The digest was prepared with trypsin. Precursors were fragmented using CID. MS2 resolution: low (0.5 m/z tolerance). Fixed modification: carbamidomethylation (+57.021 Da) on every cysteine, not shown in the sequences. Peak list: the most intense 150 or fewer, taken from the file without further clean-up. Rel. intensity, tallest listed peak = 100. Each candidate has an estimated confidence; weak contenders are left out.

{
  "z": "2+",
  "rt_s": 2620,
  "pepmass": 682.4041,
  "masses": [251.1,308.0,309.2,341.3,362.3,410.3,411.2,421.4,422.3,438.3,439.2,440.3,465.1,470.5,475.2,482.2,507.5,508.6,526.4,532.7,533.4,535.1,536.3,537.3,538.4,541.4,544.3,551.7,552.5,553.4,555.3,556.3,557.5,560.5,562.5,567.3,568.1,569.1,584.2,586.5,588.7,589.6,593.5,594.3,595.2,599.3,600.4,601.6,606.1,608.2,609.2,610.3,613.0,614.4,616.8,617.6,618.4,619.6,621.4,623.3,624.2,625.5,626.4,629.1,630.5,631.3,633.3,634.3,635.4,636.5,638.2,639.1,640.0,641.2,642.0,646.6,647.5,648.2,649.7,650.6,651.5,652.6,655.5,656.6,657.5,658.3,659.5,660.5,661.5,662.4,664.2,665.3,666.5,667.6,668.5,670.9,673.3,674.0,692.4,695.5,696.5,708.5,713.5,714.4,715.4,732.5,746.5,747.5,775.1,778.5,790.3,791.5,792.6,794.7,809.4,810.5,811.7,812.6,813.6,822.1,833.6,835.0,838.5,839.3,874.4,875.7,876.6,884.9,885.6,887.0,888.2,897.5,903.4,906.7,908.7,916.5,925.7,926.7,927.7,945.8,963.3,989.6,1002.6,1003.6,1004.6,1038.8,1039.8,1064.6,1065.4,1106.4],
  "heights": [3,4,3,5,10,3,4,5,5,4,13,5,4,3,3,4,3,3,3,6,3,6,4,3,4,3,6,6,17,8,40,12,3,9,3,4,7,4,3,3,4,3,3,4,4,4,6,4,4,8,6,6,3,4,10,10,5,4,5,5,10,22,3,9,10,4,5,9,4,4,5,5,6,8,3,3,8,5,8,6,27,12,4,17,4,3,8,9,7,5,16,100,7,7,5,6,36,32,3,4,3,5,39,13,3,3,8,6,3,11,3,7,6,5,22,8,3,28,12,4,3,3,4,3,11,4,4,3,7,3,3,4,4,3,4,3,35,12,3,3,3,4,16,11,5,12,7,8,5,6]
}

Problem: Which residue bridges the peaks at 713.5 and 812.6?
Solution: For a gap of 99.1, the match is valine (V), with residue mass 99.1.

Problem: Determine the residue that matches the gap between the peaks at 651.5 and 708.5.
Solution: Taking the difference yields 57.0, in agreement with glycine (G), residue mass 57.0.

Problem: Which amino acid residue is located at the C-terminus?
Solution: L/I = leucine or isoleucine.

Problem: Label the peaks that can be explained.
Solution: 422.3 b4-NH3; 439.2 b4; 440.3 b4 iso1; 552.5 b5; 553.4 b5 iso1; 555.3 y5; 556.3 y5 iso1; 560.5 b11(2+); 625.5 y12(2+); 634.3 b6-NH3; 635.4 b6-NH3 iso1; 651.5 b6; 652.6 b6 iso1; 656.6 y6; 657.5 y6 iso1; 673.3 parent-H2O(2+); 708.5 b7; 713.5 y7; 714.4 y7 iso1; 791.5 b8-H2O; 809.4 b8; 810.5 b8 iso1; 812.6 y8; 813.6 y8 iso1; 925.7 y9; 926.7 y9 iso1; 1038.8 y10; 1039.8 y10 iso1

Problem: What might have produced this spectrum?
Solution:
#1 NPNIIVGTPGRLL (0.99)

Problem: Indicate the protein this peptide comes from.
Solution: DEAD-box ATP-dependent RNA helicase CshA (cshA, P96614), residues 121 to 133.